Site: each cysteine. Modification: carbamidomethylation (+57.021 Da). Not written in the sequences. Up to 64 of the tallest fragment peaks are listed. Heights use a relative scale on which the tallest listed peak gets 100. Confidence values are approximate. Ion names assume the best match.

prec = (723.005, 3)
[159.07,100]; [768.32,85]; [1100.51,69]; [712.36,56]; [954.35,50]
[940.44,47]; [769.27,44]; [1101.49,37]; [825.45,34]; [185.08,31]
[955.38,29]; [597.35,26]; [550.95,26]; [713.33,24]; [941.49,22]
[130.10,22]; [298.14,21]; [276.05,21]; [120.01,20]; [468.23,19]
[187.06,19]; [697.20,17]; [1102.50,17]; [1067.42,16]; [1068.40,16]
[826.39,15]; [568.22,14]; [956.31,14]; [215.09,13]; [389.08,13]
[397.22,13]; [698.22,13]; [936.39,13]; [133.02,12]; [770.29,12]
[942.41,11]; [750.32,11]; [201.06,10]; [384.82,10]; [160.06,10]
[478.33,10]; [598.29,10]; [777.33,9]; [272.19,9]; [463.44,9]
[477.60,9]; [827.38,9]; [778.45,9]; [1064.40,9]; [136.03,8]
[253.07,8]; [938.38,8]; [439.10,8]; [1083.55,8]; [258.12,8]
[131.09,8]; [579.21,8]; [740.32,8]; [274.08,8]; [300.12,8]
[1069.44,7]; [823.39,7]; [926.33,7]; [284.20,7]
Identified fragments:
159.07	imm W
185.08	y1
253.07	b2
298.14	y2
384.82	b7++
397.22	y3
439.10	b4
468.23	y4
477.60	b8++
550.95	y9++
568.22	b5
579.21	y5-H2O
597.35	y5
598.29	y5 13C
697.20	b6
712.36	y6
713.33	y6 13C
740.32	a7
750.32	b7-H2O
768.32	b7
769.27	b7 13C
825.45	y7
826.39	y7 13C
936.39	b8-H2O
940.44	y8
941.49	y8 13C
954.35	b8
955.38	b8 13C
1067.42	b9
1083.55	y9-NH3
1100.51	y9
1101.49	y9 13C
Call: HDSVEEAWLCDIDEAVIR(+10) (99%)
Modified residues: a heavy SILAC label on R18
Molecular formula: C86[13C]6H141N21[15N]4O33S
Calculated monoisotopic mass: 2165.9927 Da
Matched intensity: 71%
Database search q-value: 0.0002
Source protein: Spermidine synthase SPE3 (SPE3, Q12074)
Position in protein: 109-126
Observed mass: 2165.993 Da

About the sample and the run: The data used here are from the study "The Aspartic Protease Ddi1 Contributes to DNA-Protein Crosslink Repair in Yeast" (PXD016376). Source organism: Saccharomyces cerevisiae. Experimental condition: material: chromatin fraction. Proteolysis: trypsin. Which instrument and fragmentation? Orbitrap Fusion and HCD. Low-resolution MS/MS; allow 0.5 m/z on fragment masses.